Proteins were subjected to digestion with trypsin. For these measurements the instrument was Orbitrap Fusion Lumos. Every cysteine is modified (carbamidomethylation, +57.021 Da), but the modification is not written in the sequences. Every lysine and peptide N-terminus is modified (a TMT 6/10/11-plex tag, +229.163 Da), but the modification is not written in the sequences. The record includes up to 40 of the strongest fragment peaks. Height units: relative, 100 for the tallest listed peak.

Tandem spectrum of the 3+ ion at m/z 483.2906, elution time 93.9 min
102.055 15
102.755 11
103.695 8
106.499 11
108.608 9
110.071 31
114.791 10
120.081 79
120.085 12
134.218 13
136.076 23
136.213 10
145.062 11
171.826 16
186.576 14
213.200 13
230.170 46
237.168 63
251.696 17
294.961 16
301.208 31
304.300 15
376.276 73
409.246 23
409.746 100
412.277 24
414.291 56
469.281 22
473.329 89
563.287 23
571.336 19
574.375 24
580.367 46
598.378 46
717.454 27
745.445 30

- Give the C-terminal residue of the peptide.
  Lysine (K)

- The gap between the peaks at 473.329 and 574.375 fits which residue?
  A residue mass of 101.048, that of threonine (T), matches the observed gap of 101.046.

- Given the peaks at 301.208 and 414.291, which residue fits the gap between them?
  The spacing comes out at 113.083. That corresponds to leucine or isoleucine (L/I), residue mass 113.084.

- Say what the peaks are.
  376.28 [y1], 473.33 [y2], 237.17 [y2^2], 574.38 [y3], 301.21 [b1], 414.29 [b2], 598.38 [b4], 745.45 [b5], 580.37 [b4-18], 717.45 [a5], 102.06 [Imm-E], 120.08 [Imm-F], 230.17 [intact tag]

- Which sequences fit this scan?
  1. ALPSFETPK [0.99]

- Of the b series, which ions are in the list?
  b1, b2, b4 and b5.

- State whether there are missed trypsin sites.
  None.

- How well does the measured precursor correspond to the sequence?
  The theoretical value, m/z 483.2902, yields a relative error of +0.8 ppm.